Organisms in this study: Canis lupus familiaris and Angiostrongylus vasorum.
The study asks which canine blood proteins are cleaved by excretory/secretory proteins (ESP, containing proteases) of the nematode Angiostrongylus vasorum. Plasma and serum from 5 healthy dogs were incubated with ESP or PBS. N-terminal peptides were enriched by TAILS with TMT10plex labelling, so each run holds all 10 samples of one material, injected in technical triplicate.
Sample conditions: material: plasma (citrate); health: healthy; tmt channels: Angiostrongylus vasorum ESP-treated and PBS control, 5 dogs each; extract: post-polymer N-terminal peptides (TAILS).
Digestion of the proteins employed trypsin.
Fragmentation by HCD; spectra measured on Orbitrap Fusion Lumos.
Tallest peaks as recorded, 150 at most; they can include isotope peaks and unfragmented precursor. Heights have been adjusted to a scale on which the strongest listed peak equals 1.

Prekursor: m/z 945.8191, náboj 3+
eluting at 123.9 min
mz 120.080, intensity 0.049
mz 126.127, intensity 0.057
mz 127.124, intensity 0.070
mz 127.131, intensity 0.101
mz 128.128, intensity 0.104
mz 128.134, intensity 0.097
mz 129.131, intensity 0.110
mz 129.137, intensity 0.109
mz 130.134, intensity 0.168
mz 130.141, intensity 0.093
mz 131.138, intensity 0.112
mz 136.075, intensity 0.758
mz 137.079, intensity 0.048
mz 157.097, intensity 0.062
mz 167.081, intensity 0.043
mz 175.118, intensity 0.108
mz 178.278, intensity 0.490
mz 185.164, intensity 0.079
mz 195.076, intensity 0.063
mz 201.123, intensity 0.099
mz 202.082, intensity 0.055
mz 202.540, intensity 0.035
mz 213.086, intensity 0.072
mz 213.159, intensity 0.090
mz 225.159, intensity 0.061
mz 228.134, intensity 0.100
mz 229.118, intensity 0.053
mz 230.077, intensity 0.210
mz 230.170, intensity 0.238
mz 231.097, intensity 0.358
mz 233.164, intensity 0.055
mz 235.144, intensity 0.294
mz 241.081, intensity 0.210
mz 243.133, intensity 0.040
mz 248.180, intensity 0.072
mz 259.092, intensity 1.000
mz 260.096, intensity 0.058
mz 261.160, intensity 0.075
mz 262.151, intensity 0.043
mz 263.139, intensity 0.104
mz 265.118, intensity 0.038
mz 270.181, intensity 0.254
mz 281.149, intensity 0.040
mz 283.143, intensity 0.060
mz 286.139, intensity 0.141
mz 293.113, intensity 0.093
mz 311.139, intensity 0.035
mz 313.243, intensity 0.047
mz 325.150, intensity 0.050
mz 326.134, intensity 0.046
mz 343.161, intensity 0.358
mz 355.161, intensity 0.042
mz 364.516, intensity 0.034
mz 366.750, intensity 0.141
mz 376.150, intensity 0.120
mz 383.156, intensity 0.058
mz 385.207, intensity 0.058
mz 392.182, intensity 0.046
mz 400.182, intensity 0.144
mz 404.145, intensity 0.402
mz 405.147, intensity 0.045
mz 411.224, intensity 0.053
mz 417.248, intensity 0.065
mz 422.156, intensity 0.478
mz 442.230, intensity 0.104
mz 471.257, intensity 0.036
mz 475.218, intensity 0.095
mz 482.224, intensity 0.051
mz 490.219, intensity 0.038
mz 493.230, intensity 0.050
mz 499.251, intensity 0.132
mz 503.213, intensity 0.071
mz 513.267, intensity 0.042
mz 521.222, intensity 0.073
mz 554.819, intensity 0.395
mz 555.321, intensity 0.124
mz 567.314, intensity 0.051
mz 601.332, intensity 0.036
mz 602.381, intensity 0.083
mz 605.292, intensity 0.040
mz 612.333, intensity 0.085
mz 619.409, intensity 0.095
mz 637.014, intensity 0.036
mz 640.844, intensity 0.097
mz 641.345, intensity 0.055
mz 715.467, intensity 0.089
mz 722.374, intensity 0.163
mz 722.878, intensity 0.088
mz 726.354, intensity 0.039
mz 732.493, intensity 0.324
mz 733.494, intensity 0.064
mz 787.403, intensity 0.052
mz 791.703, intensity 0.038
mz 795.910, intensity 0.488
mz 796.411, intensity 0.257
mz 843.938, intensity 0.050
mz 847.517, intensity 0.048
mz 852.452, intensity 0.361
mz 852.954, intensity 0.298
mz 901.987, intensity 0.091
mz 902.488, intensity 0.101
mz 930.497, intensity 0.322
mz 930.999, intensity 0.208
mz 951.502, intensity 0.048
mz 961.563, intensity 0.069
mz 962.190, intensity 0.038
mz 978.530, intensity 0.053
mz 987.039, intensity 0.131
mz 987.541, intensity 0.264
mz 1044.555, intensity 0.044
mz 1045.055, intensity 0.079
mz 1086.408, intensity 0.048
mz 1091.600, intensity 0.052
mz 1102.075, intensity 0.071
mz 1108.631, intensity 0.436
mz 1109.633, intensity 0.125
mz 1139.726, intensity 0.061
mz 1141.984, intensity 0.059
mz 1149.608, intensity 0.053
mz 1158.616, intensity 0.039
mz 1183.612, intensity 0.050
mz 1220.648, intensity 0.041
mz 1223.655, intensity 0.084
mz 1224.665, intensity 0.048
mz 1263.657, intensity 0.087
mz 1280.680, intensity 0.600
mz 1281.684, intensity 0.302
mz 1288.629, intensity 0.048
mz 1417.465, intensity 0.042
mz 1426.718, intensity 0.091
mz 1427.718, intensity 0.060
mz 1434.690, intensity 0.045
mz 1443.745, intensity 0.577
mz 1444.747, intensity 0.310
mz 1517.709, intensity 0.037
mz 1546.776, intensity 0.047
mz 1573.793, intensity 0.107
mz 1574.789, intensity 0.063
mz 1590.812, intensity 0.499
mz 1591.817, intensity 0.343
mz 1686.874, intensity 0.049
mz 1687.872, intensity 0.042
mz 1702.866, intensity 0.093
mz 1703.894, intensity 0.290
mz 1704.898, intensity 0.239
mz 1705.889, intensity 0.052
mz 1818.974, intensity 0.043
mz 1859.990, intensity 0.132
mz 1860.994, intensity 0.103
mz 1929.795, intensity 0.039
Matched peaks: 175.118 is y1, 262.151 is y2, 619.409 is y3, 732.493 is y4, 366.750 is y4^2+, 847.517 is y5, 961.563 is y6, 1108.631 is y7, 554.819 is y7^2+, 1223.655 is y8, 612.333 is y8^2+, 1280.680 is y9, 640.844 is y9^2+, 1443.745 is y10, 722.374 is y10^2+, 1590.812 is y11, 795.910 is y11^2+, 1703.894 is y12, 852.452 is y12^2+, 901.987 is y13^2+, 1859.990 is y14, 930.497 is y14^2+, 987.039 is y15^2+, 1044.555 is y16^2+, 259.092 is b2, 422.156 is b3, 521.222 is b4, 602.381 is y3-NH3, 715.467 is y4-NH3, 1091.600 is y7-NH3, 1263.657 is y9-NH3, 1426.718 is y10-NH3, 1573.793 is y11-NH3, 787.403 is y11-NH3^2+, 1686.874 is y12-NH3, 843.938 is y12-NH3^2+, 978.530 is y15-NH3^2+, 1149.608 is y18-NH3^2+, 241.081 is b2-H2O, 404.145 is b3-H2O, 503.213 is b4-H2O, 231.097 is a2, 493.230 is a4, 157.097 is int GV, 185.164 is int VL-CO, 201.123 is int DI-CO, 202.082 is int ND-CO, 213.159 is int VL, 228.134 is int LN, 229.118 is int DI, 230.077 is int ND, 233.164 is int IF-CO, 235.144 is int YV-CO, 261.160 is int IF, 263.139 is int YV, 265.118 is int EY-CO, 270.181 is int IGV, 283.143 is int FY-CO, 286.139 is int DIG, 293.113 is int EY, 311.139 is int FY, 343.161 is int LND, 385.207 is int DIGV, 392.182 is int EYV, 400.182 is int NDIG, 417.248 is int GVIF, 442.230 is int VLND, 120.080 is Imm-F, 136.075 is Imm-Y, 230.170 is intact tag, 126.127 is reporter, 127.124 is reporter, 127.131 is reporter, 128.128 is reporter, 128.134 is reporter, 129.131 is reporter, 129.137 is reporter, 130.134 is reporter, 130.141 is reporter, 131.138 is reporter, 137.079 is Imm-Y iso1, 260.096 is b2 iso1, 405.147 is b3-H2O iso1, 555.321 is y7^2+ iso1, 641.345 is y9^2+ iso1, 722.878 is y10^2+ iso1, 733.494 is y4 iso1, 796.411 is y11^2+ iso1, 852.954 is y12^2+ iso1, 902.488 is y13^2+ iso1, 930.999 is y14^2+ iso1, 987.541 is y15^2+ iso1, 1045.055 is y16^2+ iso1, 1109.633 is y7 iso1, 1224.665 is y8 iso1, 1281.684 is y9 iso1, 1427.718 is y10-NH3 iso1, 1444.747 is y10 iso1, 1574.789 is y11-NH3 iso1, 1591.817 is y11 iso1, 1687.872 is y12-NH3 iso1, 1704.898 is y12 iso1, 1705.889 is y12 iso2, 1860.994 is y14 iso1
Likeliest peptide: EEYVLNDIGVIFYGDFNDIK(tmt)SR (confidence 99%)
Calculated monoisotopic mass: 2834.4330 Da
Cleavages seen: 19 of 21